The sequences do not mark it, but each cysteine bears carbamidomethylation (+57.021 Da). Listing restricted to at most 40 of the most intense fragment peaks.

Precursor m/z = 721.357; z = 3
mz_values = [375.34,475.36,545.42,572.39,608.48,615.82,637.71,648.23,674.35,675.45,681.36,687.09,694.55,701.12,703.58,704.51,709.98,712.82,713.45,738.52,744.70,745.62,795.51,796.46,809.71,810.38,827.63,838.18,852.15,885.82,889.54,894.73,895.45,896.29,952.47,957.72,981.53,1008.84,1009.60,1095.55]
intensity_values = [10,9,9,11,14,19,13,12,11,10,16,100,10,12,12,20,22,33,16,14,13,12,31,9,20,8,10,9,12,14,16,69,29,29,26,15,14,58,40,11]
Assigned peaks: 375.34 (y3); 545.42 (y5); 674.35 (y6); 827.63 (b7); 809.71 (b13 2+); 838.18 (b14 2+); 894.73 (b15 2+); 1008.84 (b17 2+); 810.38 (b7-NH3)
Interpretation: LREMSPLWEM(+15.99)AQEGIDIK (prob. 0.85)
Mods: oxidation on M10 | Molecular formula: C94H152N24O30S2 | Explained intensity: 25% | Bond coverage: 6 of 17 | Measured neutral mass: 2161.049 Da | Residues whose order the peaks leave open: L1-L7, W8-Q12, D16-I17

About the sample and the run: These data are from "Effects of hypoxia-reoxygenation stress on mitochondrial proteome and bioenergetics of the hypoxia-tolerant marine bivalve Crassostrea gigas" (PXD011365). Sample source (organism): Magallana gigas. The protein sample was treated with trypsin for digestion. Fragment masses are of low resolution, good to about 0.5 m/z.